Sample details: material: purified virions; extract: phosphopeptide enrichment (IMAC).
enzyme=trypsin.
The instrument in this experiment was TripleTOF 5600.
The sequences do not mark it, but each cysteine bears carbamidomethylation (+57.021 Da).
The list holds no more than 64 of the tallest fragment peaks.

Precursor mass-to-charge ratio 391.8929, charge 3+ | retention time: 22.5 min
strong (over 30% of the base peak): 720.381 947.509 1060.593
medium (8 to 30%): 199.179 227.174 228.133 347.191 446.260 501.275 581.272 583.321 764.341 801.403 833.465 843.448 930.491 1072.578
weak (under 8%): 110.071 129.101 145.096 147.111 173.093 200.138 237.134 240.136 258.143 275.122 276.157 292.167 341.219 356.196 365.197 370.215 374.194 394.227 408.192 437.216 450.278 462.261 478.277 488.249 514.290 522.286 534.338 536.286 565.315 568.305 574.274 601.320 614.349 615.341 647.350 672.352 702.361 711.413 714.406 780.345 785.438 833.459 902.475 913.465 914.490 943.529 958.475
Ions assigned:
| m/z | ion |
|---|---|
| 147.111 | y(1) |
| 276.157 | y(2) |
| 347.191 | y(3) |
| 446.260 | y(4) |
| 583.321 | y(5) |
| 292.167 | y(5)(2+) |
| 720.381 | y(6) |
| 833.465 | y(7) |
| 947.509 | y(8) |
| 1060.593 | y(9) |
| 227.174 | b(2) |
| 341.219 | b(3) |
| 514.290 | b(9)(2+) |
| 129.101 | y(1)-18 |
| 258.143 | y(2)-18 |
| 565.315 | y(5)-18 |
| 930.491 | y(8)-17 |
| 522.286 | y(9)-17(2+) |
| 199.179 | a(2) |
| 200.138 | int(LN-28) |
| 228.133 | int(LN) |
| 237.134 | int(HV) |
| 365.197 | int(NLH) |
| 374.194 | int(HHV) |
| 437.216 | int(HVAE) |
| 478.277 | int(LNLH) |
| 110.071 | immonium H |
Ranking: {"LLNLHHVAEK": "secure, 99%"}
Modified residues: none | Molecular formula: C53H88N16O14 | Precursor neutral mass: 1172.657 Da | Order not shown by the fragments: none